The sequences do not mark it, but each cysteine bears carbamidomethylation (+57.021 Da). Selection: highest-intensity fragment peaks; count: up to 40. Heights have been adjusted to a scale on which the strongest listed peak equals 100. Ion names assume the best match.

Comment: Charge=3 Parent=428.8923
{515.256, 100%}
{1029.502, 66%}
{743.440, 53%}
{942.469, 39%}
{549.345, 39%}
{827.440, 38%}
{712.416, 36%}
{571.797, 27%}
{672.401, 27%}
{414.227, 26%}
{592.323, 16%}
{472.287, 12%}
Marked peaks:
| m/z | ion |
|---|---|
| 549.345 | y4 |
| 712.416 | y5 +Y |
| 827.440 | y6 +D |
| 414.227 | y6²⁺ |
| 942.469 | y7 +D |
| 1029.502 | y8 +S |
| 515.256 | y8²⁺ |
| 571.797 | y9²⁺ +L |
What it could be:
1. AALSDDYFVKR [99%]
Modified residues: none; Chemical formula: C58H89N15O18; Explained intensity: 77%; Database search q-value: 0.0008; Precursor neutral mass: 1283.655 Da; Residues the ladder does not order: F8-R11

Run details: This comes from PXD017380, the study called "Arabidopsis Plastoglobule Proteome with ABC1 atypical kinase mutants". The sample is from Arabidopsis thaliana. Peptides were generated by digestion with trypsin. Analysis was carried out on Q Exactive.